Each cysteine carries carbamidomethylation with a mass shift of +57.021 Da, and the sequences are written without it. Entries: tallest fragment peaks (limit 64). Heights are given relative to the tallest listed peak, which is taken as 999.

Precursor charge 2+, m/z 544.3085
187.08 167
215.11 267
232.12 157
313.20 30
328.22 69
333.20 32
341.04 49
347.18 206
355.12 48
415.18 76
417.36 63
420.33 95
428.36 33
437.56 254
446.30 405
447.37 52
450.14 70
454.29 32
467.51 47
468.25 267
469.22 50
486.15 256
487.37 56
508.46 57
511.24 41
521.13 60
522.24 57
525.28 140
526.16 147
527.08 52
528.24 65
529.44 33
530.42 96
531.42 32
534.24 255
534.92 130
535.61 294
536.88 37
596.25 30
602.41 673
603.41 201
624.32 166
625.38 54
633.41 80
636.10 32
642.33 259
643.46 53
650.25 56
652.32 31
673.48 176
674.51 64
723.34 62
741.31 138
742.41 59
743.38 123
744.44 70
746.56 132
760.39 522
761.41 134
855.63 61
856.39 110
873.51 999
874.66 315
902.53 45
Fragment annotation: 232.12 -> y2+, 347.18 -> y3+, 446.30 -> y4+, 602.41 -> y6+, 673.48 -> y7+, 760.39 -> y8+, 873.51 -> y9+, 215.11 -> b2+, 328.22 -> b3+, 415.18 -> b4+, 486.15 -> b5+, 642.33 -> b7+, 741.31 -> b8+, 856.39 -> b9+, 528.24 -> y5-NH3+, 743.38 -> y8-NH3+, 468.25 -> b5-H2O+, 525.28 -> b6-H2O+, 624.32 -> b7-H2O+, 723.34 -> b8-H2O+, 187.08 -> a2+, 535.61 -> precursor-H2O++, 447.37 -> y4+ 13C, 469.22 -> b5-H2O+ 13C, 603.41 -> y6+ 13C, 625.38 -> b7-H2O+ 13C, 643.46 -> b7+ 13C, 674.51 -> y7+ 13C, 744.44 -> y8-NH3+ 13C, 761.41 -> y8+ 13C, 874.66 -> y9+ 13C
Match: TILSAGVVDGR
Chance of being right: 99%
Chemical formula: C46H82N14O16; Calculated monoisotopic mass: 1086.6033 Da; Mass error: -0.8 ppm; Cleavages seen: 7 of 10; Protein match: 5-methyltetrahydropteroyltriglutamate--homocysteine S-methyltransferase (LEL_09810, A0A162LFQ0); Location: 287-297

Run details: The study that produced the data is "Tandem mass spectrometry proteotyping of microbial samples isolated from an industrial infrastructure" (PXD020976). The sample was digested using trypsin. Spectra from LTQ Orbitrap. Fragments were measured at unit resolution, so match them within 0.5 m/z.